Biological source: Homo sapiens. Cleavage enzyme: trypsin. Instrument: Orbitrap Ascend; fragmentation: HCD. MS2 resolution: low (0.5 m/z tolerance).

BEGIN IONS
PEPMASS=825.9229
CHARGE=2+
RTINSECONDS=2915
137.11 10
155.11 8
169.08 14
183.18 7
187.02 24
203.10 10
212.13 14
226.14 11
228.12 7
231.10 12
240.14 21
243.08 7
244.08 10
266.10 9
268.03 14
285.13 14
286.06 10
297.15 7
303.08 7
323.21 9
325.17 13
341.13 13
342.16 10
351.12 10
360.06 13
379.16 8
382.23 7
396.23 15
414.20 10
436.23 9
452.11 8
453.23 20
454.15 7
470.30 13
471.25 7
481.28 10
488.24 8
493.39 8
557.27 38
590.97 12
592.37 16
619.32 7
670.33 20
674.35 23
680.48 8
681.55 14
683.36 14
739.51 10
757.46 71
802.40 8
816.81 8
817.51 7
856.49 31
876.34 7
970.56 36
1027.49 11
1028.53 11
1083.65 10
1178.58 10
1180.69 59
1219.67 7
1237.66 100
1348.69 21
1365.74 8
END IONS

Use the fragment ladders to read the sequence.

Precursor m/z 825.9229 at 2+ works out to 1649.831 Da neutral mass.

y series read C-terminus first; origin at water plus a proton (19.018):
y 155.11: +136.09 = residues left unassigned
y 212.13: +57.02 = G
y 341.13: +129.00 = E
y 470.30: +129.17 = E
y 557.27: +86.97 = S
y 670.33: +113.06 = L/I
y 757.46: +87.13 = S
y 856.49: +99.03 = V
y 970.56: +114.07 = N
y 1083.65: +113.09 = L/I
y 1180.69: +97.04 = P
y 1237.66: +56.97 = G
y 1365.74: +128.08 = K/Q
The gap from the last y ion to the whole peptide (MH+) is 285.10, which corresponds to a gap, perhaps E + R, or V + W

b-ion series, N-terminus onward, starting at 1.007 (a proton):
b 187.02: +186.01 = a gap, perhaps W, or A + D, or E + G, or S + V
b 414.20: +227.18 = a gap, perhaps A + R, or K/Q + V, or L/I + N
b 471.25: +57.05 = G

Between the cleavages of b 187.02 and y 1365.74, by the precursor mass: 99.09 = V

What the steps support is [186.01 Da]V(K/Q)GPLNVSLSEEG[136.09 Da]; they leave the rest open. L stands for leucine or isoleucine, which have the same mass.

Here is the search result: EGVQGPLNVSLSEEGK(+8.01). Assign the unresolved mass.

- EG: calculated 186.064, observed 186.01
- K(+8.01): calculated 136.109, observed 136.09
Its calculated mass is 1649.835 Da, and the precursor gives 1649.831.

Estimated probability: 99%
Ions assigned: y12 = 1237.66, y7 = 757.46, y11 = 1180.69, y5 = 557.27, y9 = 970.56, y8 = 856.49, b2 = 187.02, y13-NH3 = 1348.69, b5-H2O or y4-NH3 = 453.23, y6 = 670.33, b4-H2O = 396.23, y13^2 = 683.36, b2-H2O = 169.08, y2 = 212.13, y3 = 341.13, y4 = 470.30, y11^2 = 590.97, y1-H2O = 137.11, y10 = 1083.65, b4 = 414.20, y3-H2O = 323.21, y13 = 1365.74, parent-H2O^2 = 816.81, y1 = 155.11, b5 = 471.25, y12-H2O = 1219.67, b9-H2O = 876.34, y12^2 = 619.32